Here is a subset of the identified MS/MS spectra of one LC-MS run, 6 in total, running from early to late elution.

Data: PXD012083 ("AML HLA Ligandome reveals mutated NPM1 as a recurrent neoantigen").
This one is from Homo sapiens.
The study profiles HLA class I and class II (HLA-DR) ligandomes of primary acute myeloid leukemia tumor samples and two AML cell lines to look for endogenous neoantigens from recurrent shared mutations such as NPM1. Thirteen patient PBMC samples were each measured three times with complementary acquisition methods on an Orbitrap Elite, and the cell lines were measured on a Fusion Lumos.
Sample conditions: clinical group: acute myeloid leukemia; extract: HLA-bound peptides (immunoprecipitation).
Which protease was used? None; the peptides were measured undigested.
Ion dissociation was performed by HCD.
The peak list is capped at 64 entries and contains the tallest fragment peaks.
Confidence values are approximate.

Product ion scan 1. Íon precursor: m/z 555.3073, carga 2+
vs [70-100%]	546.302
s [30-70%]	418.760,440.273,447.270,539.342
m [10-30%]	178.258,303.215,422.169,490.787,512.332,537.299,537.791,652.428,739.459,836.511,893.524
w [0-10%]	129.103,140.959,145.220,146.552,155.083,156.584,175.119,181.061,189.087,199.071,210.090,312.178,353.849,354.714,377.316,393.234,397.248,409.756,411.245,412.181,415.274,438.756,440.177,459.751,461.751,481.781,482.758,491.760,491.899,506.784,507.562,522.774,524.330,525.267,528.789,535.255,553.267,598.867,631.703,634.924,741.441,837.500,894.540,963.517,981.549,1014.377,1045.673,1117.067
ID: ESGPSIVHRK
Estimated probability: 0.99
Other possibilities: none close
Intensity explained: 63%
Fragment assignments:
p-H2O^2	546.30
y4	539.34
y8^2	447.27
y7^2	418.76
y3	440.27
y9^2	490.79
y8	893.52
y6	739.46
y2	303.22
y7	836.51
y5	652.43
b2-H2O	199.07
a2	189.09
b6-H2O	553.27
b5-H2O	440.18
y9-H2O^2	481.78
y7-H2O^2	409.76
VHR internal	393.23
y1-H2O	129.10
PSIV internal	397.25
y8-NH3^2	438.76
GP internal	155.08

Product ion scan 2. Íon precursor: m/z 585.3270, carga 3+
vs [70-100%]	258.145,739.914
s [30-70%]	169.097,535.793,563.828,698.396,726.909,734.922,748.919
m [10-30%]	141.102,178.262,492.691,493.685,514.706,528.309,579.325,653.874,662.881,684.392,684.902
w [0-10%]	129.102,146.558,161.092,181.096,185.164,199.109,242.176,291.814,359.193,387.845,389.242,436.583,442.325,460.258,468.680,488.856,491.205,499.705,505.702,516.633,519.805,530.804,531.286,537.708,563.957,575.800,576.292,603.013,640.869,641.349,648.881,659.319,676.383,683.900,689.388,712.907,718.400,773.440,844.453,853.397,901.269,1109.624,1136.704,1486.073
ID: KARRAASAATAAPTATPAA
Estimated probability: 0.90
Other possibilities: none close
Intensity explained: 53%
Fragment assignments:
y3	258.15
b16-H2O^2	739.91
b16^2	748.92
b12^2	563.83
b15^2	698.40
AP internal	169.10
b14-H2O^2	653.87
b14^2	662.88
AP-CO internal	141.10
p-H2O^3	579.33
b11^2	528.31
b12-NH3	1109.62
PT internal	199.11
b15-H2O^2	689.39
y4	359.19
y2	161.09
PT-H2O internal	181.10

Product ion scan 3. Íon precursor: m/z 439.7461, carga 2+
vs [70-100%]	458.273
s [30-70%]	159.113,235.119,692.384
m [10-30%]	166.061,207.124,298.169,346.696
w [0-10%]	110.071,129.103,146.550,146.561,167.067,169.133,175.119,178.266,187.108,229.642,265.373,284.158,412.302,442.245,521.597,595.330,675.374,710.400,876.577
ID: SVPHPVSR
Estimated probability: 0.98
Other possibilities: none close
Intensity explained: 89%
Fragment assignments:
y4	458.27
PH internal	235.12
y6	692.38
a2	159.11
y6^2	346.70
y5^2	298.17
PH-CO internal	207.12
y5	595.33
Imm-H	110.07
b2	187.11
y1	175.12
y4^2	229.64
b3	284.16

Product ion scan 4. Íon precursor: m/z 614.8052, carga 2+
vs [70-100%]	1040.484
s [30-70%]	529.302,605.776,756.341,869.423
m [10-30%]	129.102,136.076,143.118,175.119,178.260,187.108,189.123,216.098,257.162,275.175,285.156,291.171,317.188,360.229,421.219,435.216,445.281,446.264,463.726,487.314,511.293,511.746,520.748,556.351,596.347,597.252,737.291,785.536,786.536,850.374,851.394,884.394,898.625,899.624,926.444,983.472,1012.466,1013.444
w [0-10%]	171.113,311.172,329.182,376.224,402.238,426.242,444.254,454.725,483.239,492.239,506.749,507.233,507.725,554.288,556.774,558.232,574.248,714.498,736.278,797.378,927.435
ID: KGGGGGGGGGGGLGGGLG
Estimated probability: 0.90
Other possibilities: none close
Intensity explained: 31%
Fragment assignments:
b16	1040.48
b12	756.34
b13	869.42
b14	926.44
b15	983.47
b14^2	463.73
b16-H2O^2	511.75
y2	189.12
b16^2	520.75
y4-H2O	285.16
b13^2	435.22
b15^2	492.24
y2-H2O	171.11
b14-H2O^2	454.73

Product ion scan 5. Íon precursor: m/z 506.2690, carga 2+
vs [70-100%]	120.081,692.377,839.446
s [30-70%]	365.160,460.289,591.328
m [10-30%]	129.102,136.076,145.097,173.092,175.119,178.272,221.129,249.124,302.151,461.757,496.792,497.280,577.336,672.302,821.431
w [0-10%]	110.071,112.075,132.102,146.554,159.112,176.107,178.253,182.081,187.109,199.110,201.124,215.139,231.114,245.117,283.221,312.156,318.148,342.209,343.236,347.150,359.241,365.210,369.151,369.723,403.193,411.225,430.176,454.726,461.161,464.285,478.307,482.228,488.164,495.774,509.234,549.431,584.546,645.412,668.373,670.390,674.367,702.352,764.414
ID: ATFTMTLAR
Estimated probability: 0.99
Other possibilities: none close
Intensity explained: 57%
Fragment assignments:
y6	692.38
Imm-F	120.08
y7	839.45
y5	591.33
y4	460.29
a2	145.10
TF-CO internal	221.13
b2	173.09
TF internal	249.12
y1	175.12
b3-H2O	302.15
y7-H2O	821.43
y7-H2O^2	411.23
y3	359.24
TF-H2O internal	231.11
TL internal	215.14
y6-H2O	674.37

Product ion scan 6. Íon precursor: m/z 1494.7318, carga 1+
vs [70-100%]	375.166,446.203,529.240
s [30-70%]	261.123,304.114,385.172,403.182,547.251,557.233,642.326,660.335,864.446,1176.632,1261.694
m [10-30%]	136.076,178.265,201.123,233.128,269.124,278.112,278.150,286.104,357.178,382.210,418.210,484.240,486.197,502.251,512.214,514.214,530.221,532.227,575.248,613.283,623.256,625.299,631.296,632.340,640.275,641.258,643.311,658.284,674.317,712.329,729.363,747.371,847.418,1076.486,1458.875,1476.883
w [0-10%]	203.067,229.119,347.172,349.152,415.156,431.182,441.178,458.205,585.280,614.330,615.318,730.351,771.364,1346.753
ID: SDTVVEPYNATLSV
Estimated probability: 0.90
Other possibilities: none close
Intensity explained: 14%
Fragment assignments:
b4	403.18
y8	864.45
b3	304.11
b5	502.25
b6	631.30
Imm-Y	136.08
b10	1076.49
y8-NH3	847.42
b2	203.07